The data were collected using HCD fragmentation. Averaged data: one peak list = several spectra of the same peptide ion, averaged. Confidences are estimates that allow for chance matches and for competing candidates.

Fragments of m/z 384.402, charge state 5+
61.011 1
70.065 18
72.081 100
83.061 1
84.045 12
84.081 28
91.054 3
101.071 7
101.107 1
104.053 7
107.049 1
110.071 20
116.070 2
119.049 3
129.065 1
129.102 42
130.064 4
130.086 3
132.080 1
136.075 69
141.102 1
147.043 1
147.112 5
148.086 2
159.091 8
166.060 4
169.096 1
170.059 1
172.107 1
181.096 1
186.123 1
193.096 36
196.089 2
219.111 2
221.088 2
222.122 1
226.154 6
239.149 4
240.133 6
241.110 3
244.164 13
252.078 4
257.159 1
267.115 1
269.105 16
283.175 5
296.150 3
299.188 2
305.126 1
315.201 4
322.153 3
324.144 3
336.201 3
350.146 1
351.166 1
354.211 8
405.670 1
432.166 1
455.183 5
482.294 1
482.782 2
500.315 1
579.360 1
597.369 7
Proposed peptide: VGYMHWYQQKPGKAPK
Est. probability: 0.90
Mods: none | Molecular formula: C90H132N24O21S | Monoisotopic mass: 1916.9720 Da | Bonds covered: 5 of 15 | Order taken from the database: V1-K10, G12-K13
Matched peaks: 70.065 is imm P | 72.081 is imm V | 84.045 is imm Q-NH3 | 84.081 is imm K-NH3 | 101.071 is imm Q | 101.107 is imm K | 104.053 is imm M | 110.071 is imm H | 129.102 is a2 | 130.086 is y1-NH3 | 136.075 is imm Y | 141.102 is internal AP-CO | 147.112 is y1 | 159.091 is imm W | 169.096 is internal AP | 186.123 is internal GK | 193.096 is internal GY-CO | 221.088 is internal GY | 226.154 is y2-H2O | 241.110 is internal MH-CO | 244.164 is y2 | 257.159 is internal QK | 269.105 is internal MH | 283.175 is internal KPG | 296.150 is internal HW-CO | 299.188 is y6++ | 315.201 is y3 | 322.153 is internal WY-CO | 324.144 is internal HW | 350.146 is internal WY | 354.211 is internal QKP | 432.166 is internal YMH | 455.183 is internal MHW | 482.782 is y9-NH3++ | 500.315 is y5 | 597.369 is y6